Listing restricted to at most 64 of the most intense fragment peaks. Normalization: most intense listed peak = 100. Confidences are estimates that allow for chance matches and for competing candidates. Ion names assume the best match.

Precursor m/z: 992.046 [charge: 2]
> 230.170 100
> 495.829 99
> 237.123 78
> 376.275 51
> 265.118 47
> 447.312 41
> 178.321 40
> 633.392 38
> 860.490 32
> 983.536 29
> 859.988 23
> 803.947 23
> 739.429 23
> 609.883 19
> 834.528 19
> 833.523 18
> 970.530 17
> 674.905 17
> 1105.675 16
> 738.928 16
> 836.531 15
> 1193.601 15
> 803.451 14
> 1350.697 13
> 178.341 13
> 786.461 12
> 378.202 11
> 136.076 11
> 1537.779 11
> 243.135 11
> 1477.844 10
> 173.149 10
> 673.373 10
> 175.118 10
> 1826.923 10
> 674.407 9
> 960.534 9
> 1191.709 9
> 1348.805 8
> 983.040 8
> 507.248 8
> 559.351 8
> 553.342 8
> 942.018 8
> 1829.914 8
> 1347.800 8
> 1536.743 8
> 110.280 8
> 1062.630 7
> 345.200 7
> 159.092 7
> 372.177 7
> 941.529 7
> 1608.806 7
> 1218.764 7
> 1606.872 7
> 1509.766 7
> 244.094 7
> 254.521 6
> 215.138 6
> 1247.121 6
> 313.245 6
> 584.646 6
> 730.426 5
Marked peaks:
376.275  y1
447.312  y2
633.392  y3
1105.675  y5
1218.764  y6
609.883  y6++
1347.800  y7
674.407  y7++
738.928  y8++
803.451  y9++
859.988  y10++
941.529  y11++
265.118  b2
378.202  b3
507.248  b4
1350.697  b9
237.123  a2
983.040  prec-H2O++
983.536  prec-NH3++
215.138  internal-LE-CO
243.135  internal-LE
372.177  internal-LEE
136.076  Imm-Y
159.092  Imm-W
230.170  whole tag
739.429  y8++ isotope
803.947  y9++ isotope
860.490  y10++ isotope
1348.805  y7 isotope
Match: TYLEEELDK(+229.16)WAK(+229.16)
P(correct): 99%
Mods: a TMT 6/10/11-plex tag on K9 and a TMT 6/10/11-plex tag on K12 | Elemental formula: C86[13C]8H145N17[15N]2O27 | Calculated monoisotopic mass: 1982.0766 Da | Intensity explained: 59% | Backbone bonds with an ion: 10 of 11 | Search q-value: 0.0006 | Protein: Kynureninase (KYNU, Q16719) | Residues: 85-96 | Residues the ladder does not order: D8-K9

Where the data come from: The sample comes from Homo sapiens. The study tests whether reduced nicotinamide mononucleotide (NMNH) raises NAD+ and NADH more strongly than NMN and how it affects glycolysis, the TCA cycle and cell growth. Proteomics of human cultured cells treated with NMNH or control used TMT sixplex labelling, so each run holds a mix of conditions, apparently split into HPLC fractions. Recorded for this sample: material: cultured cells. The proteins were cleaved with trypsin. Acquired on Orbitrap Fusion Lumos with HCD.